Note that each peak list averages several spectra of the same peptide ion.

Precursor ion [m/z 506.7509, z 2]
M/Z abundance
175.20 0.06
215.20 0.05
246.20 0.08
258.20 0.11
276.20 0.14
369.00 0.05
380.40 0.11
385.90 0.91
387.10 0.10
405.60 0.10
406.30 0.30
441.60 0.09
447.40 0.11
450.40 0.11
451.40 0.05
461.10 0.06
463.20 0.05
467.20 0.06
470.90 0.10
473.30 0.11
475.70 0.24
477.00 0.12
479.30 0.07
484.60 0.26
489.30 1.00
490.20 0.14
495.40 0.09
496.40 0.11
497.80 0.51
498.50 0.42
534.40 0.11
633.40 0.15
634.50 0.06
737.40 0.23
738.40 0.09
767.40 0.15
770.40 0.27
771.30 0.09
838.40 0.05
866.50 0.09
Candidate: LEHVEEEK
Probability: 99%
Modified residues: none
Molecular formula: C43H69N11O17
Theoretical neutral mass: 1011.4873 Da
Backbone bonds with an ion: 6 of 7
From protein: Probable pyruvate-flavodoxin oxidoreductase (ydbK, P52647)
Residues: 774-781
Residues whose order the peaks leave open: none
Ions assigned: 215.20 is a2; 258.20 is y2-H2O; 276.20 is y2; 380.40 is b3; 385.90 is y6++; 450.40 is y7++; 479.30 is b4; 497.80 is prec-H2O++; 534.40 is y4; 633.40 is y5; 634.50 is y5 isotope; 737.40 is b6; 738.40 is b6 isotope; 770.40 is y6; 771.30 is y6 isotope; 838.40 is a7; 866.50 is b7

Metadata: Species of origin: Escherichia coli. Precursor fragmentation: CID. Fragments were measured at unit resolution, so match them within 0.5 m/z.